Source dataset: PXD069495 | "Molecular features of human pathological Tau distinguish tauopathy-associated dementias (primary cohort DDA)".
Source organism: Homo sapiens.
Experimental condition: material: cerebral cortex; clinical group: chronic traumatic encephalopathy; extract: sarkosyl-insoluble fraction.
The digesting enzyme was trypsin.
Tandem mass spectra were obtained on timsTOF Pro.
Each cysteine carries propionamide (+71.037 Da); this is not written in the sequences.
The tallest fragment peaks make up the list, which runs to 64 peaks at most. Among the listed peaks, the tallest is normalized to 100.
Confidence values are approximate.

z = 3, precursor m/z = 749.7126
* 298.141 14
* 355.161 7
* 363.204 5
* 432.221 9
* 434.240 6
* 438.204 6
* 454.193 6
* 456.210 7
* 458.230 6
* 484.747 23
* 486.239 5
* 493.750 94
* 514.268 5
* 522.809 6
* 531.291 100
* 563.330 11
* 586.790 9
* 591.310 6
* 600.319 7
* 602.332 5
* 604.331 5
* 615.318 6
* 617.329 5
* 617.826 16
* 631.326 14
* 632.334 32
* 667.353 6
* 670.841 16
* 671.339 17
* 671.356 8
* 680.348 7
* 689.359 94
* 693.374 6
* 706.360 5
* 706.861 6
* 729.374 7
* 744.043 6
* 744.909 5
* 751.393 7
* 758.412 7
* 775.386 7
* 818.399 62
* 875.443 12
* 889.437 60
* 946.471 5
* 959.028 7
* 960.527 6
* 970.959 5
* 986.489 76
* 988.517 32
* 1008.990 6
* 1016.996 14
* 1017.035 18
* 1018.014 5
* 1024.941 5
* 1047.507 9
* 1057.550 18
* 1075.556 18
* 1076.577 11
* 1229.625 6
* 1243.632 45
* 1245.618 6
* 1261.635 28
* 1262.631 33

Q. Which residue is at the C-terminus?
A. Arginine [R].

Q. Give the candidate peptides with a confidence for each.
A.
- TLTQFHFLSWPAEGTPASTR [99%]

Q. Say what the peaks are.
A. 531.291 -> y5, 493.750 -> y10²⁺, 689.359 -> y7, 986.489 -> y10, 818.399 -> y8, 889.437 -> y9, 1243.632 -> b10-H2O, 1262.631 -> b10 M+1, 988.517 -> b8, 632.334 -> y6, 1261.635 -> b10, 484.747 -> y10-H2O²⁺, 1075.556 -> b9, 1057.550 -> b9-H2O, 671.339 -> y7-H2O, 670.841 -> b11-H2O²⁺, 631.326 -> b10²⁺, 1016.996 -> y18²⁺, 298.141 -> internal-PAE, 875.443 -> b7, 586.790 -> y11²⁺, 355.161 -> internal-PAEG, 456.210 -> internal-PAEGT, 744.043 -> prec-NH3³⁺, 960.527 -> a8, 591.310 -> b5, 434.240 -> y4, 615.318 -> y6-NH3, 706.861 -> b12-NH3²⁺, 706.360 -> b12-H2O²⁺, 514.268 -> y5-NH3, 363.204 -> y3

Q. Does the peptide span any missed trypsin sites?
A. Zero.

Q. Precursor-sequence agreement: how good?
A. Against the calculated m/z of 749.7113, the error is +1.8 ppm.